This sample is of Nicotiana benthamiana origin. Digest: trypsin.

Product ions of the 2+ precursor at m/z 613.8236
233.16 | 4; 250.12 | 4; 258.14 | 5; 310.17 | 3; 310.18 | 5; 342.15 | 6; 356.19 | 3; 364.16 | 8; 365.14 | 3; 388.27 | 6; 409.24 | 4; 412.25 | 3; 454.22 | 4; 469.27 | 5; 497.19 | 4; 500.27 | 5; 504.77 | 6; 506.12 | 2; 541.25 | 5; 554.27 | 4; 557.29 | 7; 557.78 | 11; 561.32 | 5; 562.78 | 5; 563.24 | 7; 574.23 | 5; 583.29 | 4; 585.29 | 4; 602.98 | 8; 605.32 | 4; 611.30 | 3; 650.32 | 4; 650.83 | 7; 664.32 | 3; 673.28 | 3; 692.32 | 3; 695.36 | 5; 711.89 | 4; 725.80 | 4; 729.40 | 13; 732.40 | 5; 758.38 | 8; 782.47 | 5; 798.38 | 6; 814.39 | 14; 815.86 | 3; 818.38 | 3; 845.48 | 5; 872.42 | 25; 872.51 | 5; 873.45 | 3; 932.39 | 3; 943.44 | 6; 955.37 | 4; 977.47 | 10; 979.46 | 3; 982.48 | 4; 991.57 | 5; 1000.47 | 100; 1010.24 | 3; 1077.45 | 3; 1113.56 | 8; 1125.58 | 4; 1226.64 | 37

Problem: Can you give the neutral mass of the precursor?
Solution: By the relation M = (m/z − 1.00728) × 2, M is 1225.633 Da.

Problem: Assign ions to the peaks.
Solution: 1000.47: y10; 1226.64: precursor; 872.42: y8; 758.38: y6; 1113.56: y11; 557.29: y11^2+; 798.38: y7-NH3; 943.44: y9; 310.18: y2; 469.27: b6; 605.32: precursor-NH3^2+; 409.24: y3; 412.25: b5

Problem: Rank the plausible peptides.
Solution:
* LLGAGGYGEVYK	secure

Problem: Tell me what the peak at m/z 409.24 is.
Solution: Ion y3 is the peak at m/z 409.24: the last 3 residues (VYK), charge 1+.